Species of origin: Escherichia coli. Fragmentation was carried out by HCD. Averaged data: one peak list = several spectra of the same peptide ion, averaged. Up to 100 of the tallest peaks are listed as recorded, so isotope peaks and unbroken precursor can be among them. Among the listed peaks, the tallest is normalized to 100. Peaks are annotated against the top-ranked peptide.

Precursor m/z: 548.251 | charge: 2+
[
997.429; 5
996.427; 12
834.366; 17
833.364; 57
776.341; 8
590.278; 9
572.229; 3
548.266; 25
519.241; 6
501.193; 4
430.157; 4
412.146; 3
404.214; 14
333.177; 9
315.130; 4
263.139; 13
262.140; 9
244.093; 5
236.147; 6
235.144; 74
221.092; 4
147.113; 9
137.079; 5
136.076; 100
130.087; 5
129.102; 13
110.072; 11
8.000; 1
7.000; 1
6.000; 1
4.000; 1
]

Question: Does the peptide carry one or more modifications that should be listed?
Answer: No modification to report.

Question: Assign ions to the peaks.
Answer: 129.102 y(1)-H2O, 130.087 y(1)-NH3, 136.076 imm. Y, 137.079 imm. Y M+1, 147.113 y(1), 221.092 int. YG, 235.144 a(2), 236.147 a(2) M+1, 244.093 int. GGE, 262.140 y(2), 263.139 b(2), 315.130 int. GGEA, 333.177 y(3), 404.214 y(4), 519.241 y(5), 590.278 y(6), 776.341 y(8), 833.364 y(9), 834.366 y(9) M+1, 996.427 y(10), 997.429 y(10) M+1

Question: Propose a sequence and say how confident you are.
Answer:
1. VYGGEADAADK (prob. 99%)

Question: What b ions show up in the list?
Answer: b2.